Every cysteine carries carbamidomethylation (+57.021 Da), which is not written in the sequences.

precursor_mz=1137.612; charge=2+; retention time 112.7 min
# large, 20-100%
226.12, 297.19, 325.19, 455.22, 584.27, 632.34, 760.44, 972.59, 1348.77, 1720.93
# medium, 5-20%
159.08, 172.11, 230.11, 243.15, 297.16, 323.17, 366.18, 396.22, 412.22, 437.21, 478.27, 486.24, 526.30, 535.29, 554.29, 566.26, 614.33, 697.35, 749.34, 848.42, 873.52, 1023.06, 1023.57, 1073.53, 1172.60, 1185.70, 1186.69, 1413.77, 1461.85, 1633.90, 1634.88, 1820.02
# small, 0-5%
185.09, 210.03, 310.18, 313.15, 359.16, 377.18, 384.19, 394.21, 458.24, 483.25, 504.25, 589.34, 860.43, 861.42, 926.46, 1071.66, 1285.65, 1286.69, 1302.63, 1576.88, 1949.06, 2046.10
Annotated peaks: 310.18 y2 +YK | 478.27 y4 +PA | 535.29 y5 +G | 632.34 y6 +P | 760.44 y7 +K | 873.52 y8 +L | 972.59 y9 +V | 1071.66 y10 +V | 1185.70 y11 +N | 1348.77 y12 +Y | 1461.85 y13 +I | 1576.88 y14 +D | 1633.90 y15 +G | 1720.93 y16 +S | 1820.02 y17 +V | 1023.06 y20++ +PGA | 159.08 b2 +SA | 230.11 b3 +A | 384.19 b5 +PG | 455.22 b6 +A | 554.29 b7 +V | 926.46 b11 | 1302.63 b14 +YNV | 366.18 b5-H2O | 437.21 b6-H2O | 526.30 a7 | 226.12 int(APG) | 297.16 int(AAPG) | 323.17 int(PGPA) | 325.19 int(PGAV) | 359.16 int(VSGD) | 377.18 int(YNV) | 412.22 int(PGAVS) | 486.24 int(PGPAY) | 1023.57 y20++ iso1
ID: SAAPGAVSGDIYNVVLKPGPAYK
Probability correct: 99%
Could also be: none close
Molecular formula: C104H164N26O31 | Calculated monoisotopic mass: 2273.2056 Da | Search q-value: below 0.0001 | Measured neutral mass: 2273.209 Da | Residues the ladder does not order: S1-A2, P4-G5, P20-A21, Y22-K23

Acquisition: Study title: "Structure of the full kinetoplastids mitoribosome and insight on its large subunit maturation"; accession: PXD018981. Species listed for the study: Leishmania tarentolae and Trypanosoma cruzi cruzi. Enzymatic digestion was performed using trypsin. Spectra were acquired by HCD fragmentation; the instrument was Q Exactive.